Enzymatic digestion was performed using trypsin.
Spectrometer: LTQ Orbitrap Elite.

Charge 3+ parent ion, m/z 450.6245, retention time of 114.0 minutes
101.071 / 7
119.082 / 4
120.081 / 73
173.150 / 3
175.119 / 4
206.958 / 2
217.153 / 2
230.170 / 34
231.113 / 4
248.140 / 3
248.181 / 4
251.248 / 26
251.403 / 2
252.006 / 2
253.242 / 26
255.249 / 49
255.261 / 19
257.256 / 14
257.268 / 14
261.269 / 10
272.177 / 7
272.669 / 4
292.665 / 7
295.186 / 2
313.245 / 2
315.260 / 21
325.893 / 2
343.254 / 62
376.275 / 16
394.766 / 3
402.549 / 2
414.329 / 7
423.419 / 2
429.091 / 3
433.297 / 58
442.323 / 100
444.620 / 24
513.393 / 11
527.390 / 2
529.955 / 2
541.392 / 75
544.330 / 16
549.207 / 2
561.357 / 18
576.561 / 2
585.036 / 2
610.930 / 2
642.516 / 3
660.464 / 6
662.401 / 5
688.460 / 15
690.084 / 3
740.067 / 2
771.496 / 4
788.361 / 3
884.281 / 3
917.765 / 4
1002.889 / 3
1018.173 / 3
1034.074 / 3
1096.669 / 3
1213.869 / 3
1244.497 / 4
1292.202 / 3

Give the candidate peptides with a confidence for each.
1. [TMT6plex]-IVVFTQGK[TMT6plex] [good]
2. [TMT6plex]-LVVFTQGK[TMT6plex] [speculative]
Leucine and isoleucine cannot be told apart here.

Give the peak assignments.
imm. Q (101.071); imm. F (120.081); y2^2+ (217.153); tag ion (230.170); y3-NH3^2+ (272.669); a1 (315.260); b1 (343.254); y1 (376.275); a2 (414.329); y2 (433.297); b2 (442.323); p-H2O^3+ (444.620); a3 (513.393); b3 (541.392); y3-NH3 (544.330); y3 (561.357); a4 (660.464); y4 (662.401); b4 (688.460); b5-H2O (771.496)

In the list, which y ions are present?
y1, y2, y3 and y4.